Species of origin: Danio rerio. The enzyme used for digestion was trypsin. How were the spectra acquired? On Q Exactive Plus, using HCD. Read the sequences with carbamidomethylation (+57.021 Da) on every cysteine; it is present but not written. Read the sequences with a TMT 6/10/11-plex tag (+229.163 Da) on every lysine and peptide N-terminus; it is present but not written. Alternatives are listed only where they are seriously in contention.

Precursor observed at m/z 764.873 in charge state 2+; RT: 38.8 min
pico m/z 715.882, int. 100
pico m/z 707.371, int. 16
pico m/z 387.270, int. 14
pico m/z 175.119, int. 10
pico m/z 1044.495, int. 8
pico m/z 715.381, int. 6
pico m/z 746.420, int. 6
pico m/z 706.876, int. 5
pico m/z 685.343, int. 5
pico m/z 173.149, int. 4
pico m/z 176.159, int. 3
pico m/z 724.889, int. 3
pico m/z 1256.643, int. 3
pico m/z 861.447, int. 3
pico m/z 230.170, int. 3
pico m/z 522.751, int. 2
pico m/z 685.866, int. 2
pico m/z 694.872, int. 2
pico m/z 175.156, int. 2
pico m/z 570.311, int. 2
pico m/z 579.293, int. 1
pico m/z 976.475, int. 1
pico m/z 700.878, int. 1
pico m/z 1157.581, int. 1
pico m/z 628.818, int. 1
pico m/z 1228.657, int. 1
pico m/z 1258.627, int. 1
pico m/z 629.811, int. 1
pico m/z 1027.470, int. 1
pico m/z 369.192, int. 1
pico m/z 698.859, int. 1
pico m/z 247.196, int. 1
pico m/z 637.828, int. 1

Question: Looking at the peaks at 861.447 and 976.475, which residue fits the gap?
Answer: gap=115.028; residue=aspartate (D); residue mass=115.027

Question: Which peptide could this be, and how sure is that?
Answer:
1) S[Phospho]RDDLMDLVR (prob. 0.99)

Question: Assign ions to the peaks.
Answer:
175.119 → y1
230.170 → whole tag
387.270 → y3
522.751 → b7-H3PO4 2+
579.293 → b8-H3PO4 2+
685.343 → b4-H3PO4
715.882 → precursor-H3PO4 2+
746.420 → y6
861.447 → y7
976.475 → y8
1044.495 → b7-H3PO4
1157.581 → b8-H3PO4
1256.643 → b9-H3PO4

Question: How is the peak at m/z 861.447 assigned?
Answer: Identity of m/z 861.447: y7 - the last 7 residues (DLMDLVR), charge 1+.